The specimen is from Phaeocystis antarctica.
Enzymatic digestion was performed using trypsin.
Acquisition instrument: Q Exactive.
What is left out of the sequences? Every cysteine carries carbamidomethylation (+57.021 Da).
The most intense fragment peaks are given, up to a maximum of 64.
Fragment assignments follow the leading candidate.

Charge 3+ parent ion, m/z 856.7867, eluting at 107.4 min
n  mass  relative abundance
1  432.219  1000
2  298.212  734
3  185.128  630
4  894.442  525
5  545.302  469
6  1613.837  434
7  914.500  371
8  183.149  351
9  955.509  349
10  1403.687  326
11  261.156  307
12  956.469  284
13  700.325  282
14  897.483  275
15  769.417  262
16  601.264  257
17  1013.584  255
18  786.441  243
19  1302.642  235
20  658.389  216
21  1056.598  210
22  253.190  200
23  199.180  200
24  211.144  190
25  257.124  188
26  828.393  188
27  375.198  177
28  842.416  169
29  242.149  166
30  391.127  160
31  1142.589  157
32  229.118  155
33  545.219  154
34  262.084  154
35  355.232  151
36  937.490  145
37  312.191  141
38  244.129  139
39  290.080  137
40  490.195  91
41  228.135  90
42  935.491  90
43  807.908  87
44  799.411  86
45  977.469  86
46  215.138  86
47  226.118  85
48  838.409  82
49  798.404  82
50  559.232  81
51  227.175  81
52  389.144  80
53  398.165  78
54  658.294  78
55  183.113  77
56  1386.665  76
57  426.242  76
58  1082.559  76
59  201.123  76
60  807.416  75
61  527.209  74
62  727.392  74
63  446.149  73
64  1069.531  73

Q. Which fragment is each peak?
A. {"183.149": "int(PI-CO)", "185.128": "b2", "199.180": "int(LI-CO)", "201.123": "int(EV-CO)", "211.144": "int(PI)", "215.138": "int(IT)", "227.175": "int(LI)", "228.135": "int(VQ)", "229.118": "int(EV)", "242.149": "int(QL)", "244.129": "y2-NH3", "257.124": "int(QQ)", "261.156": "y2", "262.084": "int(TC)", "290.080": "int(CE)", "298.212": "b3", "312.191": "int(PIT)", "355.232": "int(QLL)", "375.198": "y3", "391.127": "int(TCE)", "432.219": "y4", "490.195": "int(TCEV)", "545.302": "y5", "601.264": "int(PITCE)", "658.389": "y6", "727.392": "b8", "769.417": "y7-NH3", "786.441": "y7", "798.404": "y14-H2O^2", "807.416": "y14^2", "897.483": "y8-NH3", "914.500": "y8", "937.490": "b10-H2O", "955.509": "b10", "1013.584": "y9", "1302.642": "y11", "1386.665": "y12-NH3", "1403.687": "y12", "1613.837": "y14"}

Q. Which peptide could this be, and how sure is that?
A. ALIIGSGDEVPITCEVQQLLGNNK (0.99)